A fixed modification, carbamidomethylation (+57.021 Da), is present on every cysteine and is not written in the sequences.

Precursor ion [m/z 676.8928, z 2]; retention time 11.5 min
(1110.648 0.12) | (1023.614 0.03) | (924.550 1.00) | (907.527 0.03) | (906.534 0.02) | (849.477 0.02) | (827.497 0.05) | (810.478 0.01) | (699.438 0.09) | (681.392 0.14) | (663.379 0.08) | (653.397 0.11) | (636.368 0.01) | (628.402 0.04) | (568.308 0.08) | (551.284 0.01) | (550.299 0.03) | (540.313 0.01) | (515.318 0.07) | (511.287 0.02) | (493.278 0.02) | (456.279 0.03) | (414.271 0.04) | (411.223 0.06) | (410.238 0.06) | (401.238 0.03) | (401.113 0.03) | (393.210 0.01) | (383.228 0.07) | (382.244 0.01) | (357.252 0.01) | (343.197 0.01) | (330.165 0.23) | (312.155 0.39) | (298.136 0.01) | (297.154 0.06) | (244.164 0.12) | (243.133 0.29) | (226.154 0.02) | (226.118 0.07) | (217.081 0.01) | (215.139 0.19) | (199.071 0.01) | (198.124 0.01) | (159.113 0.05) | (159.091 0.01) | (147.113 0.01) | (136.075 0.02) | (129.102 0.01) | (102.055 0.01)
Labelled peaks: 102.055 = E immonium, 129.102 = y1-H2O, 147.113 = y1, 198.124 = int PQ-CO, 199.071 = int ES-H2O, 215.139 = a2, 217.081 = int ES, 226.118 = int PQ, 226.154 = y2-H2O, 243.133 = b2, 244.164 = y2, 297.154 = int PQA, 312.155 = b3-H2O, 330.165 = b3, 343.197 = int ALTG, 357.252 = y3, 410.238 = int PQAL, 411.223 = b4-H2O, 414.271 = y4, 511.287 = int PQALT, 515.318 = y5, 568.308 = int PQALTG, 628.402 = y6, 699.438 = y7, 810.478 = y8-NH3, 827.497 = y8, 906.534 = y9-H2O, 907.527 = y9-NH3, 924.550 = y9, 1023.614 = y10, 1110.648 = y11
Putative peptide: LESVPQALTGLPK
Reliability: secure
Other possibilities: n/a
PTMs: none | Monoisotopic mass: 1351.7711 Da | Error: -0.1 ppm | Share of listed intensity explained: 82% | Bond coverage: 11 of 12 | Neutral mass: 1351.771 Da

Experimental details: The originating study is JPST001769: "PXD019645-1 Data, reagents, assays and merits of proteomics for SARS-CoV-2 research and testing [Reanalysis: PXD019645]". The data also served to build spectral libraries for DIA and PRM assays of SARS-CoV-2 proteins. The digestion used trypsin. Instrument | Orbitrap Fusion Lumos.